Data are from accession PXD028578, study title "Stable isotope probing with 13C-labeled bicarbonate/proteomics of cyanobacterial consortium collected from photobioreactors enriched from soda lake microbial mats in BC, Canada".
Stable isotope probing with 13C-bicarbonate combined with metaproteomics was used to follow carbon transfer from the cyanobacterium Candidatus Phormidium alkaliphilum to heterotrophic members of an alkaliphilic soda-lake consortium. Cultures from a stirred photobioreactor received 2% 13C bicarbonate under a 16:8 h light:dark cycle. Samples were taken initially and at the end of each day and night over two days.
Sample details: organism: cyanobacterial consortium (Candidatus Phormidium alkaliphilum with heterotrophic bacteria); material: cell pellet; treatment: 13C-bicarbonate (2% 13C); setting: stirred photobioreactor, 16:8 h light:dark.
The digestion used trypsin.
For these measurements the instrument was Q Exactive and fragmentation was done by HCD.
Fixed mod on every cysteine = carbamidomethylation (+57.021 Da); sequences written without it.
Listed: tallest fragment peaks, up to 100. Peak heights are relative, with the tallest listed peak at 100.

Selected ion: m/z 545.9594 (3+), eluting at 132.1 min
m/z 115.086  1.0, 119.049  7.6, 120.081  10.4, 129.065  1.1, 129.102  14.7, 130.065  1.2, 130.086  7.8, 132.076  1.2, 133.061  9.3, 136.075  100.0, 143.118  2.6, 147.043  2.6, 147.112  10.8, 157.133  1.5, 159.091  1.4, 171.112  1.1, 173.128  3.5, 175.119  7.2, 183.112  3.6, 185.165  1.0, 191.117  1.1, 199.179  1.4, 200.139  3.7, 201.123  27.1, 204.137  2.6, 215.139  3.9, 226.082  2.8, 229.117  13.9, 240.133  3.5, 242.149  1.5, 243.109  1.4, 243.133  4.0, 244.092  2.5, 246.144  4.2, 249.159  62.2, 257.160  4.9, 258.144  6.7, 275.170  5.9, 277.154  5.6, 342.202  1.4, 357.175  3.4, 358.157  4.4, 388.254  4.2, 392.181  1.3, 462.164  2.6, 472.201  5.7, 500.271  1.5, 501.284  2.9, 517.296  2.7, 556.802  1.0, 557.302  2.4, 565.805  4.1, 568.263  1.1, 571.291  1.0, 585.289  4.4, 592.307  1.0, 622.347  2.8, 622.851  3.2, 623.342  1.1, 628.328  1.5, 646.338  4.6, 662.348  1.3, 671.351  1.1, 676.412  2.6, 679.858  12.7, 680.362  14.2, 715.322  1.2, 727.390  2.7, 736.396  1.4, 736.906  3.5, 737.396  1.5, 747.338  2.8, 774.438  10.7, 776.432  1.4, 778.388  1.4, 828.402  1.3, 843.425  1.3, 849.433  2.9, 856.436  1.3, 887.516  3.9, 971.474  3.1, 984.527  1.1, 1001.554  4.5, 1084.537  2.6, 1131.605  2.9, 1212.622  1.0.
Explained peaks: y1 +K (147.112); y2 +Q (275.170); y3 +I (388.254); y4 +E (517.296); y5 +E (646.338); y6 +K (774.438); y7 +I (887.516); y8 +N (1001.554); y8(2+) (501.284); y9(2+) +E (565.805); y10(2+) +L (622.347); y11(2+) +D (679.858); y12(2+) +I (736.396); b2 +YI (277.154); b3 +D (392.181); y1-H2O (129.102); y1-NH3 (130.086); y2-H2O (257.160); y2-NH3 (258.144); y4-NH3 (500.271); y5-H2O (628.328); y8-NH3 (984.527); y9-H2O(2+) (556.802); y11-NH3(2+) (671.351); y12-H2O(2+) (727.390); b7-H2O (843.425); a2 (249.159); int ID-CO (201.123); int LE-CO (215.139); int EN-H2O (226.082); int ID (229.117); int IQ (242.149); int LE (243.133); int EN (244.092); int IDL (342.202); int LEN (357.175); int DLE (358.157); int DLEN (472.201); imm Y (136.075); y9-H2O(2+) M+1 (557.302); y10(2+) M+1 (622.851); y11(2+) M+1 (680.362)
Rank 1: YIDLENIKEEIQK selected as M+1
Match confidence: 90%
Could also be: n/a
Monoisotopic mass: 1633.8563 Da; Backbone bonds with an ion: 12 of 12; Precursor neutral mass: 1634.856 Da (M+1 peak)